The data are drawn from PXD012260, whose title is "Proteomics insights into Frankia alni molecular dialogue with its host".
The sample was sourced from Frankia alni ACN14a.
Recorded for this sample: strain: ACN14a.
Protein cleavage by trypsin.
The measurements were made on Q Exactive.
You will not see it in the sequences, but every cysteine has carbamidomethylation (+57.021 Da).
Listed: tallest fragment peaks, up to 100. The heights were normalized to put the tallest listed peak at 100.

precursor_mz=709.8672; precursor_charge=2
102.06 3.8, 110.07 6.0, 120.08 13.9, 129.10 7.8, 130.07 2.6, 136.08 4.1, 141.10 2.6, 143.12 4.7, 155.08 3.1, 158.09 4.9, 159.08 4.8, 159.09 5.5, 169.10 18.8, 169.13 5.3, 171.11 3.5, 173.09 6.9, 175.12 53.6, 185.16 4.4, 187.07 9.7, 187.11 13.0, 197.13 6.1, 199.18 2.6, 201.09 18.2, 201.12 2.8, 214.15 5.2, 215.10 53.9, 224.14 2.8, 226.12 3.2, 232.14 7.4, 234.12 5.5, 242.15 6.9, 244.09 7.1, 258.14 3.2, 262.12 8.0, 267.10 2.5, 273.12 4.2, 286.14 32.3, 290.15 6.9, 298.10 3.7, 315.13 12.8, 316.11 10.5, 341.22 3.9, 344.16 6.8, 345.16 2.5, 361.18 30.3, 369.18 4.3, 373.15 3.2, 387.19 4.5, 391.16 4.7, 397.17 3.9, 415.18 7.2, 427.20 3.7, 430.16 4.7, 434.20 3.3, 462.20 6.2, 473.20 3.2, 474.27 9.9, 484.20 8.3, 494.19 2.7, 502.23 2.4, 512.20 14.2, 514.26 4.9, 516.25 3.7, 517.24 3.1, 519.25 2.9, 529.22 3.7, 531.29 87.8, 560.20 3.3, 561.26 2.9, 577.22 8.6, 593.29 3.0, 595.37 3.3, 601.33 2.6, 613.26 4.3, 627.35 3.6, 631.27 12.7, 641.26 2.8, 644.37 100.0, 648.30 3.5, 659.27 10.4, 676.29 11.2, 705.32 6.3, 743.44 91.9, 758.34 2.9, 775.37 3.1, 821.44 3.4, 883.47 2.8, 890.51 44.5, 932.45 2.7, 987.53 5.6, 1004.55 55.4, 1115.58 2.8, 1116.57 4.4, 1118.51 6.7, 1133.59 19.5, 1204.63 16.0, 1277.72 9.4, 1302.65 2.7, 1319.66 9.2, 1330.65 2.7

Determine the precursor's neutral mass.
1417.720 Da, obtained as 2 × (m/z − 1.00728).

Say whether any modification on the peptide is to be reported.
Nope.

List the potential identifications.
VDAENFVIGLADR
Est. probability: 0.99

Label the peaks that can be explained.
175.12 y1 +R, 290.15 y2 +D, 361.18 y3 +A, 474.27 y4 +L, 531.29 y5 +G, 644.37 y6 +I, 743.44 y7 +V, 890.51 y8 +F, 1004.55 y9 +N, 1133.59 y10 +E, 1204.63 y11 +A, 1319.66 y12 +D, 215.10 b2 +VD, 286.14 b3 +A, 415.18 b4 +E, 529.22 b5 +N, 676.29 b6 +F, 775.37 b7 +V, 158.09 y1-NH3, 273.12 y2-NH3, 344.16 y3-NH3, 514.26 y5-NH3, 627.35 y6-NH3, 987.53 y9-NH3, 1115.58 y10-H2O, 1116.57 y10-NH3, 397.17 b4-H2O, 512.20 b5-NH3, 659.27 b6-NH3, 758.34 b7-NH3, 187.11 a2, 258.14 a3, 387.19 a4, 648.30 a6, 143.12 internal IG-CO, 159.08 internal DA-CO, 171.11 internal IG, 173.09 internal AE-CO, 187.07 internal DA, 201.09 internal AE, 234.12 internal NF-CO, 242.15 internal GLA, 244.09 internal EN, 262.12 internal NF, 298.10 internal DAE-H2O, 315.13 internal AEN, 316.11 internal DAE, 373.15 internal ENF-H2O, 391.16 internal ENF, 430.16 internal DAEN, 462.20 internal AENF, 102.06 E immonium, 120.08 F immonium